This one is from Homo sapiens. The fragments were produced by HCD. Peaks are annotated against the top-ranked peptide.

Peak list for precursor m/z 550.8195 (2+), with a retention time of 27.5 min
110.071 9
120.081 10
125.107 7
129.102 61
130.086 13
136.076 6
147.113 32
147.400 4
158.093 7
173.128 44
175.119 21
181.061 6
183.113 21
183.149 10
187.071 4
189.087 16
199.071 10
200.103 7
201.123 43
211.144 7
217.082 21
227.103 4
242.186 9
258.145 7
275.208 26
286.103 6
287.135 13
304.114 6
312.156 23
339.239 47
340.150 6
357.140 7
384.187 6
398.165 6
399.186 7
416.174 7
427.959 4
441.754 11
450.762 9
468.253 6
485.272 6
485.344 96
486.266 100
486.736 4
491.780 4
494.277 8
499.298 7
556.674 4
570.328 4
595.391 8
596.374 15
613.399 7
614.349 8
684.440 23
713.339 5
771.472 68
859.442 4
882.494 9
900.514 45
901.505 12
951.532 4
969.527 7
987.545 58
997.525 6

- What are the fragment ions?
  y1-H2O = 129.10; y1-NH3 = 130.09; y1 = 147.11; a2 = 173.13; b2-H2O = 183.11; int PL-CO = 183.15; int SE-CO = 189.09; int SE-H2O = 199.07; int AQ = 200.10; b2 = 201.12; int PL = 211.14; int SE = 217.08; int LK = 242.19; y2 = 275.21; int SES-H2O = 286.10; int SAQ = 287.14; int SES = 304.11; b3-H2O = 312.16; int PLK = 339.24; int SAQP = 384.19; b4-H2O = 399.19; int ESAQ = 416.17; y8-H2O++ = 441.75; y8++ = 450.76; y9-H2O++ = 485.27; y4 = 485.34; y9++ = 494.28; y5-NH3 = 596.37; y5 = 613.40; y6 = 684.44; b7 = 713.34; y7 = 771.47; y8 = 900.51; y9-H2O = 969.53; y9 = 987.55

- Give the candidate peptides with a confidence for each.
  1) LSESAQPLKK - very strong

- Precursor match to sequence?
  +0.7 ppm, based on a calculated m/z of 550.8191.

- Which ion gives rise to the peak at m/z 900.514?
  Ion: y8. m/z: 900.514. Corresponds to the last 8 residues (ESAQPLKK), charge 1+.

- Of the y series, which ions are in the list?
  y1, y2, y4, y5, y6, y7, y8 and y9.

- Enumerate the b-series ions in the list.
  b2 and b7.